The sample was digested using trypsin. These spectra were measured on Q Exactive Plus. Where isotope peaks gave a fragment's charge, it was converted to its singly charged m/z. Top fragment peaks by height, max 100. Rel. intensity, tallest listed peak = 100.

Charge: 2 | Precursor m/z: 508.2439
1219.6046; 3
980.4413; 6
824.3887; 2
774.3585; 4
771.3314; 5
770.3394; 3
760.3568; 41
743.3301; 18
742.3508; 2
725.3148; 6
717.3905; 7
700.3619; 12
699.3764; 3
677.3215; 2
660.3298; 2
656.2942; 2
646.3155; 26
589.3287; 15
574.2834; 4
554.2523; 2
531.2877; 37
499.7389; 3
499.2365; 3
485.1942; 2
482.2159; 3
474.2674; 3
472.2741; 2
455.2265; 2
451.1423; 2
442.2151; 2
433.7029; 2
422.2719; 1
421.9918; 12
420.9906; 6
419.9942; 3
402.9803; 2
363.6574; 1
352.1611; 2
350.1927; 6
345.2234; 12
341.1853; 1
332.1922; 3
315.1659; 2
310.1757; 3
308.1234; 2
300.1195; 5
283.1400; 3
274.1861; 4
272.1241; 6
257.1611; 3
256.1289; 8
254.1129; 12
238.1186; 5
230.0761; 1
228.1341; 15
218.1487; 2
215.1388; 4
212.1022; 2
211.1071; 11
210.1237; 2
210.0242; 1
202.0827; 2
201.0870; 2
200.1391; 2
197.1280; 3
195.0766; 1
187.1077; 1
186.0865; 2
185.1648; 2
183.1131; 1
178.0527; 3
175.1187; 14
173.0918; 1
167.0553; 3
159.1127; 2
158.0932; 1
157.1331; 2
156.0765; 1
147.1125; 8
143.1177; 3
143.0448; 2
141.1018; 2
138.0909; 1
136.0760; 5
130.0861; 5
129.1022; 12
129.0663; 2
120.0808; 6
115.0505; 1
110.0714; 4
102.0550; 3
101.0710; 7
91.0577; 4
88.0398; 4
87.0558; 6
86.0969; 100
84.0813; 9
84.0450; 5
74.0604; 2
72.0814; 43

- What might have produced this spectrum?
  [+27.9949]-NINDGEAVR
Posterior probability: 85%
Lower-ranked matches: -

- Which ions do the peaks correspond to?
  immonium V 72.0814
immonium E-H2O 84.0450
immonium L/I 86.0969
immonium N 87.0558
immonium D 88.0398
immonium E 102.0550
a1+ 115.0505
b1+ 143.0448
y1-NH3+ 158.0932
internal-EA-CO 173.0918
y1+ 175.1187
internal-EA 201.0870
internal-ND-CO 202.0827
a2+ 228.1341
internal-ND 230.0761
b2-H2O+ 238.1186
b2+ 256.1289
y2-NH3+ 257.1611
y2+ 274.1861
y3+ 345.2234
b3-H2O+ 352.1611
y4+ 474.2674
b4+ 485.1942
parent-H2O++ 499.2365
parent-H2O++ isotope 499.7389
y5+ 531.2877
y6+ 646.3155
y7-H2O+ 742.3508
y7-NH3+ 743.3301
y7+ 760.3568

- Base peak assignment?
  mz=86.0969; ion=immonium L/I; description=the immonium ion of leucine or isoleucine